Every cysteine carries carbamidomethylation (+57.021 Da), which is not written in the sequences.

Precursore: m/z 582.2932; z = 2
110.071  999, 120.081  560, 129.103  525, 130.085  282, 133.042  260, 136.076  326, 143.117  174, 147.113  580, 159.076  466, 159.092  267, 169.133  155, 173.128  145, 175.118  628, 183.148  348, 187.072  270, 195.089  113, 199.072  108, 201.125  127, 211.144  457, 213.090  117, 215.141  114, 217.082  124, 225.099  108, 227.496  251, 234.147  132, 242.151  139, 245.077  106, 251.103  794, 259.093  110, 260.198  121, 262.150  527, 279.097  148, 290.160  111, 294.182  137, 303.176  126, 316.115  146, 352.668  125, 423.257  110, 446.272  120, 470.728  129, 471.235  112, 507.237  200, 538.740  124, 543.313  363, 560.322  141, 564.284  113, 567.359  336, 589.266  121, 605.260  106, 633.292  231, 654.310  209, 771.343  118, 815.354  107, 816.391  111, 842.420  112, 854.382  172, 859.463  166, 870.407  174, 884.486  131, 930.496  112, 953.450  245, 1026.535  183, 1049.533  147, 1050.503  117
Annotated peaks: 147.113 [y1 +K]; 294.182 [y2 +F]; 1026.535 [y9]; 195.089 [b2 +HG]; 471.235 [b4 +LY]; 771.343 [b7 +QDG]; 870.407 [b8 +V]; 129.103 [y1-H2O]; 130.085 [y1-NH3]; 290.160 [b3-H2O]; 842.420 [a8]; 110.071 [H immonium]; 120.081 [F immonium]; 136.076 [Y immonium]
Suggested sequence: HGLYQDGVFK - 99%
Molecular formula: C54H78N14O15
Error: -4.5 ppm
Share of listed intensity explained: 30%
Backbone bonds with an ion: 6 of 9
Protein: AKT-interacting protein (AKTIP, A0A3Q1MGX6)
Taxon: Bos taurus
Order not shown by the fragments: L3-Y4, Q5-G7

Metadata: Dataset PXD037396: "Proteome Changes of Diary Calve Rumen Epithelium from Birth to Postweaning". Sample origin: Bos taurus. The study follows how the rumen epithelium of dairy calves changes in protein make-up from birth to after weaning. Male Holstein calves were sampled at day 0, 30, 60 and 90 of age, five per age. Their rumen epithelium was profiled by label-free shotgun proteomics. Recorded for this sample: strain: Holstein; material: rumen epithelium. The digestion used trypsin. For these measurements the instrument was Q Exactive HF and fragmentation was done by HCD.